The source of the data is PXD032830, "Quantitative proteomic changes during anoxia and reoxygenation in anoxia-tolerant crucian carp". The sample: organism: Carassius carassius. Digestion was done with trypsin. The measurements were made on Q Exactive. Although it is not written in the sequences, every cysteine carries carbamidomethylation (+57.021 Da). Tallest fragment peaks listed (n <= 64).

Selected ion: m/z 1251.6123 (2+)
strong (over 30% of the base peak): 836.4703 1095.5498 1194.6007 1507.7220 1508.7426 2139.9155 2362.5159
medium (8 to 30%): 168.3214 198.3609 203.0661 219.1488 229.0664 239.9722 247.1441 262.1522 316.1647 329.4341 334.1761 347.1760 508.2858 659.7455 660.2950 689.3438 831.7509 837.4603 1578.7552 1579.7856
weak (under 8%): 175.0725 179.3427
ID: FVSISDQFAPTDVGSDSQIFVSR (confidence 90%)
Modifications: none
Elemental formula: C111H168N28O38
Calculated mass: 2501.2074 Da
Matched intensity: 54%
Bond coverage: 9 of 22
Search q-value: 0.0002
Peak labels: 262.1522 [y2], 508.2858 [y4], 836.4703 [y7], 1095.5498 [y10], 1194.6007 [y11], 1507.7220 [y14], 1578.7552 [y15], 247.1441 [b2], 334.1761 [b3], 316.1647 [b3-H2O], 219.1488 [a2], 175.0725 [SD-CO internal], 203.0661 [SD internal]